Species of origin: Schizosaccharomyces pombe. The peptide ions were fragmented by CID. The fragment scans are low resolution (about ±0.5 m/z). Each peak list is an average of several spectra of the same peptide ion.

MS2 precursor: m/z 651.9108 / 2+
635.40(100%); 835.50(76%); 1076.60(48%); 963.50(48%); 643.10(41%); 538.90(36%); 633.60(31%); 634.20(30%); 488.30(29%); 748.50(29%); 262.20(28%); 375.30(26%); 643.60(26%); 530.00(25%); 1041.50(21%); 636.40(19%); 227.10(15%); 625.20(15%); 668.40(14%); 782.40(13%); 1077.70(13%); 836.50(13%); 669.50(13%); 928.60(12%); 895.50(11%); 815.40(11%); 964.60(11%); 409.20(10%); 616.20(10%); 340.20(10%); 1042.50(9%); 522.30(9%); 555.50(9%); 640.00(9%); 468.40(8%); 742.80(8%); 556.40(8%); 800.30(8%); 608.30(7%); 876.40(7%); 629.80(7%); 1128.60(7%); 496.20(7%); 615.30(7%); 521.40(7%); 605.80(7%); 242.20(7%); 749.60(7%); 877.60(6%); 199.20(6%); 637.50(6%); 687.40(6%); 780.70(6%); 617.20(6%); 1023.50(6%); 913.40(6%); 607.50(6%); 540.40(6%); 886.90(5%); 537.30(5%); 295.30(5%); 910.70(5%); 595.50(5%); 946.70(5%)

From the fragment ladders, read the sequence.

Precursor neutral mass is 1301.807 Da (m/z 651.9108, charge state 2+).

y ions: C-terminus first, starting mass water plus a proton (19.018):
y2 262.20: +243.18 = a gap, perhaps D + K/Q, or E + N, or G + W, or R + S
y3 375.30: +113.10 = L/I
y4 488.30: +113.00 = L/I
y5 635.40: +147.10 = F
y6 748.50: +113.10 = L/I
y7 835.50: +87.00 = S
y8 963.50: +128.00 = K/Q
y9 1076.60: +113.10 = L/I
Mass difference, last y ion to MH+: 226.21 = a gap, perhaps E + P, or L/I + L/I

Series: b; read from: N-terminus; start: a proton (1.007):
b2 227.10: +226.09 = a gap, perhaps E + P, or L/I + L/I
b3 340.20: +113.10 = L/I
b4 468.40: +128.20 = K/Q
b6 668.40: +200.00 = a gap, perhaps A + E, or C + P, or L/I + S, or T + V
b7 815.40: +147.00 = F
b8 928.60: +113.20 = L/I
b10 1128.60: +200.00 = a gap, perhaps A + E, or C + P, or L/I + S, or T + V
Mass difference, last b ion to MH+ minus H2O: 156.20 = R

b 1128.60 plus y 262.20 differs from the neutral mass plus two protons by 86.98 = S

Reading, N- to C-terminus: [226.09]L(K/Q)SLFLLSR (unresolved stretches are given as masses). Read L as L or I.

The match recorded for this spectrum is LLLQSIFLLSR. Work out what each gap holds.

226.09 = LL (calculated 226.168)
Its calculated mass is 1301.807 Da, and the precursor gives 1301.807.

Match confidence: secure
Marked peaks:
- 262.20: y2
- 375.30: y3
- 488.30: y4
- 635.40: y5
- 748.50: y6
- 835.50: y7
- 963.50: y8
- 1076.60: y9
- 538.90: y9 2+
- 595.50: y10 2+
- 227.10: b2
- 340.20: b3
- 468.40: b4
- 668.40: b6
- 815.40: b7
- 928.60: b8
- 1128.60: b10
- 409.20: y7-H2O 2+
- 530.00: y9-H2O 2+
- 537.30: b5-H2O
- 910.70: b8-H2O
- 199.20: a2
- 643.10: p-H2O 2+
- 636.40: y5 iso1
- 749.60: y6 iso1
- 836.50: y7 iso1
- 964.60: y8 iso1
- 1077.70: y9 iso1